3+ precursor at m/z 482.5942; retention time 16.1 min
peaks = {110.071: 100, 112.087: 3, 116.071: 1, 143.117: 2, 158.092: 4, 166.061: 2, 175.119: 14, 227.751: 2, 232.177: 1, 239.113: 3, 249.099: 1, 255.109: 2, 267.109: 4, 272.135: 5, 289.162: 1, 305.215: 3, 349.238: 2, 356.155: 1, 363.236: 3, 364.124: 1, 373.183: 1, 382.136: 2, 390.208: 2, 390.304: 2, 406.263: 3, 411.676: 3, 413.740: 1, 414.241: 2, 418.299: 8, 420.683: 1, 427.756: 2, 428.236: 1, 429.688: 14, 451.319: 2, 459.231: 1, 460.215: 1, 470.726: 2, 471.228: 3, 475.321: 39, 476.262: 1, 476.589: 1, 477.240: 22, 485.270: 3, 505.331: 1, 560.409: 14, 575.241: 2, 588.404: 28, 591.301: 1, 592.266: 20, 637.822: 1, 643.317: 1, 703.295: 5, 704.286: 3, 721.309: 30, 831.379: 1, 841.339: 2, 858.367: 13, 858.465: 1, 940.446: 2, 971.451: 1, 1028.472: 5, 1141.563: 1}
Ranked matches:
- [TMTpro]-LGIHEDSTNR (0.99)
Modifications: a TMTpro tag on the N-terminus
Elemental formula: C54[13C]7H101N17[15N]2O21
Calculated monoisotopic mass: 1444.7595 Da
Precursor error: +0.9 ppm
Intensity explained: 90%
Bond coverage: 9 of 9
From protein: Heat shock protein HSP 90-beta (HSP90AB1, P08238)
Residues whose order the peaks leave open: none
Peak annotations: 175.119 y1, 289.162 y2, 390.208 y3, 477.240 y4, 592.266 y5, 721.309 y6, 858.367 y7, 429.688 y7++, 971.451 y8, 1028.472 y9, 418.299 b1, 475.321 b2, 588.404 b3, 363.236 b4++, 427.756 b5++, 485.270 b6++, 158.092 y1-NH3, 272.135 y2-NH3, 373.183 y3-NH3, 459.231 y4-H2O, 460.215 y4-NH3, 575.241 y5-NH3, 703.295 y6-H2O, 704.286 y6-NH3, 841.339 y7-NH3, 420.683 y7-H2O++, 476.262 b6-H2O++, 390.304 a1, 560.409 a3, 476.589 precursor-H2O+++, 239.113 HE-CO internal, 249.099 HE-H2O internal, 267.109 HE internal, 364.124 HED-H2O internal, 382.136 HED internal, 110.071 imm H, 112.087 imm R-NH3, 305.215 whole tag

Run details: Species sampled: Homo sapiens. Conditions of this sample: material: cells. enzyme=trypsin. Fragmentation | HCD.